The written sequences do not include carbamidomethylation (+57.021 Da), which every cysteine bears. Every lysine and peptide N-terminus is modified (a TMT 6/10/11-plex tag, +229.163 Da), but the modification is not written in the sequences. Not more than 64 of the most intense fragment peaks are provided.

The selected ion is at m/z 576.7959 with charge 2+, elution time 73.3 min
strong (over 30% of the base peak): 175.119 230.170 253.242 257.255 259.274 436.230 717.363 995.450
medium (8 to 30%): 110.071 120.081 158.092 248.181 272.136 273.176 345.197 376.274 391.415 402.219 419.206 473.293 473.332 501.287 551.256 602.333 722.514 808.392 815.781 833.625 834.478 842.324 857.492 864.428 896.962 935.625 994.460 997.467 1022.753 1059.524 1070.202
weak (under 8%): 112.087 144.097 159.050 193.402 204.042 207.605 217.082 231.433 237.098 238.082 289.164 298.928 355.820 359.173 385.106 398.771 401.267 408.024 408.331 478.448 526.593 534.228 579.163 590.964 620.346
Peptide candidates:
* DGVTN[Deamidated]FNR: confident, 99%
Modified residues: deamidation on N5 | Elemental formula: C46[13C]4H78N13[15N]O17 | Mass error: -0.1 ppm | Explained intensity: 42% | Bonds covered: 7 of 7 | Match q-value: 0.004 | Source protein: Thymosin beta (MGAL_10B004180, A0A8B6DFA7) | Neutral mass: 1151.577 Da
Interpreted peaks: 436.23 (y(3)), 717.36 (b(5)), 175.12 (y(1)), 230.17 (tag ion), 501.29 (b(3)), 808.39 (y(7)), 120.08 (Imm-F), 473.29 (a(3)), 551.26 (y(4)), 864.43 (b(6)), 345.20 (b(1)), 272.14 (y(2)-NH3), 402.22 (b(2)), 158.09 (y(1)-NH3), 602.33 (b(4)), 419.21 (y(3)-NH3), 289.16 (y(2)), 534.23 (y(4)-NH3), 112.09 (Imm-R-NH3)

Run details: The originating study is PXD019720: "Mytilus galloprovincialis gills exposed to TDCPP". This one is from Mytilus galloprovincialis. Sample conditions: run type: fraction series; material: gills; mixed conditions: control, solvent control (acetone) and TDCPP 10 µg/L at 7 and 28 days; extract: high pH reversed-phase peptide fraction; fraction: fraction 1. Digestion protease: trypsin. Run on LTQ Orbitrap Elite.